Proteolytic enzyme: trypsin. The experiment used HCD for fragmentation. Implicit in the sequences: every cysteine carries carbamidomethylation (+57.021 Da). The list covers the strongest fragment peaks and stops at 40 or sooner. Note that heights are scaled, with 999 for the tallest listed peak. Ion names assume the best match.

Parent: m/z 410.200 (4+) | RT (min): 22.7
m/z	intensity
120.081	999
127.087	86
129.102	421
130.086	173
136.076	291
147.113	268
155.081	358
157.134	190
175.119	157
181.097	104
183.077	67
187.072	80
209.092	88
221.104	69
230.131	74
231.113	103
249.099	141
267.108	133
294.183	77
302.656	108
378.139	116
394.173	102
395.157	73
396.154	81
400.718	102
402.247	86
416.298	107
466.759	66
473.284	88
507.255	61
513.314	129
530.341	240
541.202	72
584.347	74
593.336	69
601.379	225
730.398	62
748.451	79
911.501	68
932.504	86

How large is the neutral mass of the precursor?
1636.771 Da, calculated as (m/z − 1.00728) × 4.

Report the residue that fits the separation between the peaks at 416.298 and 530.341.
The residue mass of asparagine (N) is 114.043, which matches the gap of 114.043.

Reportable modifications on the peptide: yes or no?
No.

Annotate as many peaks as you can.
y1 +K 147.113
y3 +IR 416.298
y4 +N 530.341
y5 +A 601.379
y6 +F 748.451
y7 +Y 911.501
y1-H2O 129.102
y1-NH3 130.086
y4-NH3 513.314
y5-NH3 584.347
b2-H2O 183.077
EH-H2O internal 249.099
EH internal 267.108
EHE-H2O internal 378.139
EHE internal 396.154
Imm-F 120.081
Imm-Y 136.076

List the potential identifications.
EAMEHEYFANIRK (prob. 99%)

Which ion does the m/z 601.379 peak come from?
The ion observed at m/z 601.379 is y5. It represents the last 5 residues (ANIRK), charge 1+.

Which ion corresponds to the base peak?
m/z: 120.081 | Ion: Imm-F | Description: the immonium ion of phenylalanine

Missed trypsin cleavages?
Cleavage did not occur after R12; the total is 1.